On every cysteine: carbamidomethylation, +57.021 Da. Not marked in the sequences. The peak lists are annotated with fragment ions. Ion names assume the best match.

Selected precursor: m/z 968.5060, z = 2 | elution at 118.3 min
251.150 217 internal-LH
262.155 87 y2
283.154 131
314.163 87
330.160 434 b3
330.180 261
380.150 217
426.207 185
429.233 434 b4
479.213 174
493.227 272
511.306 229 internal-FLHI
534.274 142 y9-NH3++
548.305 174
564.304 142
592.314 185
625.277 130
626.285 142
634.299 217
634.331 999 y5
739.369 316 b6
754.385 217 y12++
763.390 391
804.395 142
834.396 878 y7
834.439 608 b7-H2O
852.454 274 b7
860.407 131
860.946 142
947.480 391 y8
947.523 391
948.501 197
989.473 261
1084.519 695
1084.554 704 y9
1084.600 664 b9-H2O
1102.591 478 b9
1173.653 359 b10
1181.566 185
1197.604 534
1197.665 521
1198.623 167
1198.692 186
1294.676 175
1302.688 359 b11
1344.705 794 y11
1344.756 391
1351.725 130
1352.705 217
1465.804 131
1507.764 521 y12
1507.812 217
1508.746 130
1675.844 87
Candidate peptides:
  TDLVYFLHIAEPQFSR [99%]
PTMs: none
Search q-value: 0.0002
Measured neutral mass: 1934.997 Da
Order taken from the database: T1-L3, P12-F14, S15-R16

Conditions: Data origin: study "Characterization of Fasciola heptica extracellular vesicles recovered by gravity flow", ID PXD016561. The sample comes from Fasciola hepatica. Sample conditions: material: extracellular vesicles from excretory-secretory products; time: adult stage, 5 h culture; extract: gravity flow dialysis isolation. Protein cleavage by trypsin.